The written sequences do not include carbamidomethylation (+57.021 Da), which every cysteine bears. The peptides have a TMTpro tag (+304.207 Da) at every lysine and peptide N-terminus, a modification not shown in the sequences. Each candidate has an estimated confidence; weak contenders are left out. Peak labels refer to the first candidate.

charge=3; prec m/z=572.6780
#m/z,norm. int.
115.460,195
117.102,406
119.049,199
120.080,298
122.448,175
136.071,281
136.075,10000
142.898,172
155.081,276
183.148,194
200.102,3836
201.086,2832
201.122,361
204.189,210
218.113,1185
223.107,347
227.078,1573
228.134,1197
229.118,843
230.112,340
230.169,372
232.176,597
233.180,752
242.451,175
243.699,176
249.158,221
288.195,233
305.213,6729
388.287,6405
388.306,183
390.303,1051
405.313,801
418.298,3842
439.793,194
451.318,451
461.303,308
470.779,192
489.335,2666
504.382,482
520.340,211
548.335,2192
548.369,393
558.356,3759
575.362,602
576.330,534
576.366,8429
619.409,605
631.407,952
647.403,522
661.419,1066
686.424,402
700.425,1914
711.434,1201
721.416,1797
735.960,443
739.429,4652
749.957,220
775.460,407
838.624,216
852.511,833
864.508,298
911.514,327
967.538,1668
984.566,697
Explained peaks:
y2 +QA	218.11
y5 +DKV	864.51
b1 +L	418.30
b2 +A	489.34
b3 +S	576.37
b4 +Y	739.43
b5 +L	852.51
b6 +D	967.54
b7²⁺ +K	700.43
b8²⁺ +V	749.96
y2-H2O	200.10
y2-NH3	201.09
b3-H2O	558.36
b4-H2O	721.42
a1	390.30
a3	548.37
a4	711.43
int. LD-CO	201.12
int. VQ	228.13
int. LD	229.12
int. DK-CO	520.34
int. DK	548.34
int. DKV	647.40
int. LDK	661.42
int. DKVQ	775.46
Y immonium	136.08
intact tag	305.21
Peptide candidates:
1. LASYLDKVQA - near certain
Formula: C66[13C]14H132N14[15N]4O22; Calculated mass: 1715.0115 Da; Precursor error: +0.4 ppm; Share of listed intensity explained: 75%; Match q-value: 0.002; From protein: Keratin, type I cytoskeletal 9 (KRT9, P35527); Taxon: Homo sapiens; Measured neutral mass: 1715.012 Da; Specificity: one end was not made by the enzyme; Residues the ladder does not order: Q9-A10

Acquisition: Sample species: Rattus norvegicus. Sample details: material: primary neurons. The proteins were cleaved with trypsin. Source instrument: Orbitrap Exploris 480. Fragment peaks have been charge-reduced to 1+ wherever their charge could be determined.